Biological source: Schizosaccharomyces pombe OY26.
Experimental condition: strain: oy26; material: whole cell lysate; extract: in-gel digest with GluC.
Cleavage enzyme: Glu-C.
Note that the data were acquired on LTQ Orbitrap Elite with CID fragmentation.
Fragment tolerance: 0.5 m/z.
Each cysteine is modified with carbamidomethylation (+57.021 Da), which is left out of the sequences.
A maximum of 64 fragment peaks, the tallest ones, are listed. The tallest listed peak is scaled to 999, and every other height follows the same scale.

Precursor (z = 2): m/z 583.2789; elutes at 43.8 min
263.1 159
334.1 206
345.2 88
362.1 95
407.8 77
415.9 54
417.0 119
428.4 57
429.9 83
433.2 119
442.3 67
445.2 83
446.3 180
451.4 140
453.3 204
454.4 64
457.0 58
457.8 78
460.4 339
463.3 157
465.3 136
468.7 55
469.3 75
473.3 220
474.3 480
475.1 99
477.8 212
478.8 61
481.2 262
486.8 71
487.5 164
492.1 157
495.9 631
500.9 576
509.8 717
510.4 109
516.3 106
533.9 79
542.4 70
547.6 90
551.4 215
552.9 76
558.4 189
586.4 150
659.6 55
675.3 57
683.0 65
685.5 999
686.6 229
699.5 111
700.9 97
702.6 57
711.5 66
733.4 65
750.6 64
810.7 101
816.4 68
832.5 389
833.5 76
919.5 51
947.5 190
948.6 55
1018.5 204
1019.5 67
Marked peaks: y3 +DAE = 334.1; y4 +M(+15.99) = 481.2; b3 +TSR = 345.2; b4 +Q = 473.3; b5 +I = 586.4; b6 +V = 685.5; b7 +M(+15.99) = 832.5; b8 +D = 947.5; b8^2 = 474.3; b9 +A = 1018.5; b9^2 = 509.8; y4-H2O = 463.3; y6-H2O = 675.3; a4 = 445.2; a5 = 558.4; a8 = 919.5; b6 iso1 = 686.6; b7 iso1 = 833.5; b8 iso1 = 948.6; b9 iso1 = 1019.5
Candidates, best first:
- TSRQIVM(+15.99)DAE [very high, 99%]
Chemical formula: C46H80N14O19S; Calculated monoisotopic mass: 1164.5445 Da; Intensity explained: 46%; Source protein: Probable sphingolipid long chain base-responsive protein pil1 (pil1, O74960); Species: Schizosaccharomyces pombe; Neutral mass: 1164.543 Da; Residues the ladder does not order: T1-R3